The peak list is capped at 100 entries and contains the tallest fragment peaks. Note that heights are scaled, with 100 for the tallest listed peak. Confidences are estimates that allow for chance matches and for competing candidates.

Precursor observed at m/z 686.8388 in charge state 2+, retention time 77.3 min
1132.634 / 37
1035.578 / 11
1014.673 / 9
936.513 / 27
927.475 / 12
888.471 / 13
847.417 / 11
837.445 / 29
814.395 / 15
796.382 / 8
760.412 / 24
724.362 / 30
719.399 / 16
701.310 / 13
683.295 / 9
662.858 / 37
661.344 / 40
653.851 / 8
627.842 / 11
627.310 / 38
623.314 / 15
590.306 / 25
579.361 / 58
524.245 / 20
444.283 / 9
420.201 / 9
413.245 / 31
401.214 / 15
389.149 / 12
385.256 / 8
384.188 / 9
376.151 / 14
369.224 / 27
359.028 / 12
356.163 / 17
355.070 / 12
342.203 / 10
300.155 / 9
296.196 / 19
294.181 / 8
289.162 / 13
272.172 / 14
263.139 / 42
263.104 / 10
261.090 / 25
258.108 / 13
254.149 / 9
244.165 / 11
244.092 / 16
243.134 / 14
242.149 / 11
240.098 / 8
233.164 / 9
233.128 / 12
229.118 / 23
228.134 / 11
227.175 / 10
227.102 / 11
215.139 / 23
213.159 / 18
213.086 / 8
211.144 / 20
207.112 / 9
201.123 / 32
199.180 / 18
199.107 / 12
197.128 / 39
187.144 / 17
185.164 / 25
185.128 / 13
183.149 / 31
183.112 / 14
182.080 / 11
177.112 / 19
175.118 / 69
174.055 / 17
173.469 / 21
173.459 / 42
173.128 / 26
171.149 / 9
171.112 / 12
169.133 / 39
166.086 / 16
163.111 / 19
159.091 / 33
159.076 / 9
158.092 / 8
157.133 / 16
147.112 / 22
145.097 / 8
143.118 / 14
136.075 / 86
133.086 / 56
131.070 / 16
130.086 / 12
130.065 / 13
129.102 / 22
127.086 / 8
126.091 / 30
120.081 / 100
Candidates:
1) [-17.0265]-QLMEQVAGLMGGR | 90%
Chemical formula: C57H97N17O18S2 | Theoretical neutral mass: 1371.6639 Da | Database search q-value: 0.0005 | Neutral mass: 1371.663 Da | Order not shown by the fragments: Q1-M3, G8-L9
Assigned peaks: 175.12 is y1, 661.34 is y7, 197.13 is a2, 590.31 is y6, 760.41 is y8, 356.16 is b3, 888.47 is y9, 289.16 is y3, 420.20 is y4, 207.11 is b2-H2O, 158.09 is y1-NH3

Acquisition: The sample was digested using trypsin. These are HCD spectra acquired on Orbitrap Fusion.